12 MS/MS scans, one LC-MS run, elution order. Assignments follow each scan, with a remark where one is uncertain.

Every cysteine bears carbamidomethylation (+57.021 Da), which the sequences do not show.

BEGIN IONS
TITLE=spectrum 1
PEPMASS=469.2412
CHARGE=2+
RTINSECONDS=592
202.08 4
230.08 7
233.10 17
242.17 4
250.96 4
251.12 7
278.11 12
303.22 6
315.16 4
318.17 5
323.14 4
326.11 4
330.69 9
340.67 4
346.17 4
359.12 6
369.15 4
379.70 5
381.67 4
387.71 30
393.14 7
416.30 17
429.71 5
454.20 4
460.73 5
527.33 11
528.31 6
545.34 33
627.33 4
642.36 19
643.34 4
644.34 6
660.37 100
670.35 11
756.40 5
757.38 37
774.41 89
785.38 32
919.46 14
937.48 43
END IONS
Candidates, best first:
1. YNDELKR, 0.99
Fragment matches: {"660.37": "y(5)", "774.41": "y(6)", "937.48": "parent", "757.38": "y(6)-NH3", "545.34": "y(4)", "387.71": "y(6) 2+", "642.36": "y(5)-H2O", "416.30": "y(3)", "278.11": "b(2)", "527.33": "y(4)-H2O", "330.69": "y(5) 2+", "393.14": "b(3)", "230.08": "internal ND", "303.22": "y(2)", "528.31": "y(4)-NH3", "460.73": "parent-NH3 2+", "756.40": "y(6)-H2O", "202.08": "internal ND-CO", "643.34": "y(5)-NH3"}

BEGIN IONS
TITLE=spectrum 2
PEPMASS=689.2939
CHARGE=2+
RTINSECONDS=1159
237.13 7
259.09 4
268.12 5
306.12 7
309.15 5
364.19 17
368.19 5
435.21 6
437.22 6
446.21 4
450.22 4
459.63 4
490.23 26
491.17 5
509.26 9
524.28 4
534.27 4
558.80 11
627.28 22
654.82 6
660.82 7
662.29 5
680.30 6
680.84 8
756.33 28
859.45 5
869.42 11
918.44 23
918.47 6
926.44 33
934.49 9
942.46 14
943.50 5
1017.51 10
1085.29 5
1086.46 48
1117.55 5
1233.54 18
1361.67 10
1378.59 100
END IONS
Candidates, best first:
1. GSFCGLEHEADR, 0.99
Fragment matches: {"1086.46": "y(9)", "926.44": "y(8)", "756.33": "y(6)", "490.23": "y(4)", "627.28": "y(5)", "1233.54": "y(10)", "869.42": "y(7)", "437.22": "internal GLEH", "680.30": "parent-H2O 2+", "435.21": "y(7) 2+", "491.17": "b(5)-H2O"}

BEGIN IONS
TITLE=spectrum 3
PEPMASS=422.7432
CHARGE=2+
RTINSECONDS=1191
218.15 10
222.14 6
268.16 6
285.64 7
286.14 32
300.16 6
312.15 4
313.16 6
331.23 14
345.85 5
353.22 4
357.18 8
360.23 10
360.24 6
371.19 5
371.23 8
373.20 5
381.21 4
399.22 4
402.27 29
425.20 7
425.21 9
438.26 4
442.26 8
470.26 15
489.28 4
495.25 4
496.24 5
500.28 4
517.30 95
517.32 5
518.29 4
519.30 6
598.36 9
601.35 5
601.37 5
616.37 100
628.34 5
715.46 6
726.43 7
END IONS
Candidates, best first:
1. EVVDALAK, 0.99
Fragment matches: {"616.37": "y(6)", "517.30": "y(5)", "286.14": "internal VDA", "402.27": "y(4)", "331.23": "y(3)", "218.15": "y(2)", "598.36": "y(6)-H2O", "425.21": "b(4)-H2O", "300.16": "internal DAL", "371.19": "internal DALA", "496.24": "b(5)-H2O", "500.28": "y(5)-NH3", "399.22": "internal VDAL"}

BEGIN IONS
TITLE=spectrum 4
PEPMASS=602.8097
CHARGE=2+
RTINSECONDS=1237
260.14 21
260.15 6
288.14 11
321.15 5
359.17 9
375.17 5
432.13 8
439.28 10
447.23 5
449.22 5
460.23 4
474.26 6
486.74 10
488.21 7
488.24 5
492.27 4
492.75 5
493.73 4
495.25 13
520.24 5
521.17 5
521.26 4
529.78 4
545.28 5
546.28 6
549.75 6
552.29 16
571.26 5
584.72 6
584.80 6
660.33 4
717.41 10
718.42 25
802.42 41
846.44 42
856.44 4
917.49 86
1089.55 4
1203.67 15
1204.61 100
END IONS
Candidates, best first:
1. TWAEYRPGKP, 0.99
Fragment matches: {"1204.61": "parent", "917.49": "y(8)", "846.44": "y(7)", "260.14": "a(2)", "552.29": "y(9) 2+", "288.14": "b(2)", "717.41": "y(6)", "439.28": "internal RPGK", "359.17": "b(3)", "488.21": "b(4)", "449.22": "internal EYR", "545.28": "b(9) 2+", "1089.55": "b(9)"}

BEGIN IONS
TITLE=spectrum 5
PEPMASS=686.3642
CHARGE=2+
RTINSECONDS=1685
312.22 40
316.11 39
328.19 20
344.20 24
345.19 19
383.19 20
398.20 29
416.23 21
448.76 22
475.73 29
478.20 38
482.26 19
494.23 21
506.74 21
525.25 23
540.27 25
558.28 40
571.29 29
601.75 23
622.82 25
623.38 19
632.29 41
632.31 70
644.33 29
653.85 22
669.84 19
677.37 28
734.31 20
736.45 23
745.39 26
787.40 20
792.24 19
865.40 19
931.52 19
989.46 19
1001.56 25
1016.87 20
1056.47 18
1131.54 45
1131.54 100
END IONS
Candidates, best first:
1. IVVADEISPDSAR, 0.90
Fragment matches: {"632.31": "y(6)", "312.22": "b(3)", "677.37": "parent-H2O 2+", "745.39": "y(7)", "989.46": "y(9)"}

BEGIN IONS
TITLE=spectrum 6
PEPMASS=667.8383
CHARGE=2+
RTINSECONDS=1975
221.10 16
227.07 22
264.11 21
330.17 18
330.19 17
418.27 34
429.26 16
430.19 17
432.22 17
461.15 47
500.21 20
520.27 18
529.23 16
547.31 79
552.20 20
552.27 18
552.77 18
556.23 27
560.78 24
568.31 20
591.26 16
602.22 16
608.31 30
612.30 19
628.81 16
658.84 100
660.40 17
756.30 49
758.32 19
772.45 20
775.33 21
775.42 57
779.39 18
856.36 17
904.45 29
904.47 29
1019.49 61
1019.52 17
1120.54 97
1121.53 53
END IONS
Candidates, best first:
1. TLTDEDLEALSK, 0.99
Fragment matches: {"658.84": "parent-H2O 2+", "1120.54": "y(10)", "547.31": "y(5)", "1019.49": "y(9)", "775.42": "y(7)", "418.27": "y(4)", "608.31": "y(11)-H2O 2+", "904.47": "y(8)", "560.78": "y(10) 2+", "552.27": "y(10)-NH3 2+", "552.77": "y(10)-NH3 2+ isotope", "660.40": "y(6)"}

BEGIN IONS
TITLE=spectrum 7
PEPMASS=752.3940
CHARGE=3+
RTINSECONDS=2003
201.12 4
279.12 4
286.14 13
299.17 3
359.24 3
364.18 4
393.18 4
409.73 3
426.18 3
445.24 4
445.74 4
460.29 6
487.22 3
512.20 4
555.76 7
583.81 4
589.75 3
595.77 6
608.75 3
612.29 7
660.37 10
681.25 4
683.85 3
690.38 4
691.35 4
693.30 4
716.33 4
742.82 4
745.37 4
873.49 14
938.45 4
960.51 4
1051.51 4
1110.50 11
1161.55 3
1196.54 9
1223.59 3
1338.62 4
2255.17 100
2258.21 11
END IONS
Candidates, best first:
1. GGRLDEPNLLTEAAKEDTVAR, 0.60
Fragment matches: {"2255.17": "parent", "960.51": "y(9)", "583.81": "b(11) 2+", "445.24": "y(8) 2+", "409.73": "y(7) 2+", "683.85": "b(13) 2+"}

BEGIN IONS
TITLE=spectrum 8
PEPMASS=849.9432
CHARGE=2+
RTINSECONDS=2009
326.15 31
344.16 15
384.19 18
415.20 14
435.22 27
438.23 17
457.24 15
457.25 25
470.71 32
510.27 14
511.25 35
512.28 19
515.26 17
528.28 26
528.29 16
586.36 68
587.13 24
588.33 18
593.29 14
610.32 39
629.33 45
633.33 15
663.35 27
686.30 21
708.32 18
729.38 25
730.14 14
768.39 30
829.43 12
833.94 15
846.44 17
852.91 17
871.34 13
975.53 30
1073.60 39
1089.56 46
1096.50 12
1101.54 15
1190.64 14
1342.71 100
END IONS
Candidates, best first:
1. EINPGVNFNQPGSVVK, 0.90
Fragment matches: {"1342.71": "y(13)", "586.36": "y(6)", "1089.56": "y(10)", "610.32": "b(6)", "511.25": "b(5)", "975.53": "y(9)", "663.35": "y(13)-NH3 2+", "515.26": "internal PGVNF", "593.29": "b(6)-NH3", "1096.50": "b(10)-NH3"}

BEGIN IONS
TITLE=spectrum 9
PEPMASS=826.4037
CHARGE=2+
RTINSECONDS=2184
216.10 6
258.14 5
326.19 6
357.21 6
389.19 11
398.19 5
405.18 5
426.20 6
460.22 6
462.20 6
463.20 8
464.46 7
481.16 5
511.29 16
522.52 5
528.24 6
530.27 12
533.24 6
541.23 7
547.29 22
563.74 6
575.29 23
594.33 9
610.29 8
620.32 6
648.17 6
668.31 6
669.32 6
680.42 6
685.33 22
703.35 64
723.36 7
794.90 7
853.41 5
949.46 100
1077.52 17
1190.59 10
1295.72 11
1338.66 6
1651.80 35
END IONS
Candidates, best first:
1. GSVAM[+15.9949]LQPELSGDFGK, 0.90
Fragment matches: {"949.46": "y(9)", "703.35": "b(7)", "1651.80": "parent", "575.29": "b(6)", "547.29": "a(6)", "685.33": "b(7)-H2O", "1077.52": "y(10)", "511.29": "b(6)-CH4SO", "530.27": "y(10)-H2O 2+", "389.19": "internal M[+15.9949]LQ", "1190.59": "y(11)", "610.29": "y(6)", "723.36": "y(7)", "460.22": "internal AM[+15.9949]LQ", "669.32": "y(12) 2+", "462.20": "b(5)", "405.18": "internal SVAM[+15.9949]", "258.14": "internal SVA"}

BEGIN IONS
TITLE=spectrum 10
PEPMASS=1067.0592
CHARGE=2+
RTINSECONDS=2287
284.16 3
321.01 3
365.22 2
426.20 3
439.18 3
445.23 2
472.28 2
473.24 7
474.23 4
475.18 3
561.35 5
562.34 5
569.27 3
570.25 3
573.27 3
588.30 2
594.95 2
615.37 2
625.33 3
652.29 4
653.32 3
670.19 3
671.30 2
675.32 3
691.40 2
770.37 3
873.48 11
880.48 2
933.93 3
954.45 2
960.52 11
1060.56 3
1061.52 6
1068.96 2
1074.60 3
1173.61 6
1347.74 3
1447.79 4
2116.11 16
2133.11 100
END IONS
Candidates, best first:
1. SGTNINVTTTALSPSQPVAFK, 0.90
Fragment matches: {"2133.11": "parent", "960.52": "y(9)", "873.48": "y(8)", "473.24": "b(5)", "1173.61": "b(12)", "561.35": "y(5)", "1447.79": "y(14)", "569.27": "b(6)-H2O", "770.37": "b(8)-NH3", "570.25": "b(6)-NH3", "365.22": "y(3)"}

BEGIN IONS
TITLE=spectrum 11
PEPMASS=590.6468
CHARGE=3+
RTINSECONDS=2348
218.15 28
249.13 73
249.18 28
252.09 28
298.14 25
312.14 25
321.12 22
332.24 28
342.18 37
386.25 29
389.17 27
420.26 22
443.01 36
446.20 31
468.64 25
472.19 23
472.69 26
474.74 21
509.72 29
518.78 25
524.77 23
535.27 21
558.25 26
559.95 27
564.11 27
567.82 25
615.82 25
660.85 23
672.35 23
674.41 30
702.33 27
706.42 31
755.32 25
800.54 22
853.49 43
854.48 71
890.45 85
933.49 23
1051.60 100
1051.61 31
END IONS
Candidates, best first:
1. EFGVNATPTFFINGKK, 0.60
Fragment matches: {"1051.60": "y(9)", "249.13": "a(2)", "853.49": "y(7)", "706.42": "y(6)", "567.82": "y(10)-H2O 2+", "660.85": "y(12)-NH3 2+"}

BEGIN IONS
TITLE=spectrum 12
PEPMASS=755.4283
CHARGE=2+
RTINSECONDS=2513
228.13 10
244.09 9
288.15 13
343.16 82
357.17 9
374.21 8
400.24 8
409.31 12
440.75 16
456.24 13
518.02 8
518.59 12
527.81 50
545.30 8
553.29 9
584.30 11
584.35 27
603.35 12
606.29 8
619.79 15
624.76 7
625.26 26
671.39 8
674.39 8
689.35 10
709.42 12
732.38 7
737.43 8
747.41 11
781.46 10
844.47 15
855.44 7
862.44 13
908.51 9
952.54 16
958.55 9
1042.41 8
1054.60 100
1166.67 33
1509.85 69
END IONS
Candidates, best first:
1. DGAVLPILHLNGYK, 0.90
Fragment matches: {"1054.60": "y(9)", "343.16": "b(4)", "1509.85": "parent", "527.81": "y(9) 2+", "584.35": "y(10) 2+", "844.47": "y(7)", "456.24": "b(5)", "228.13": "internal LN", "553.29": "b(6)", "244.09": "b(3)"}

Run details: In terms of species, the sample is from Brucella abortus. Sample details: material: cell lysate; extract: Strep-tag affinity pull-down of MpcA (MagStrep XT beads). The proteins had been digested by trypsin. The experiment used timsTOF Pro as its mass spectrometer.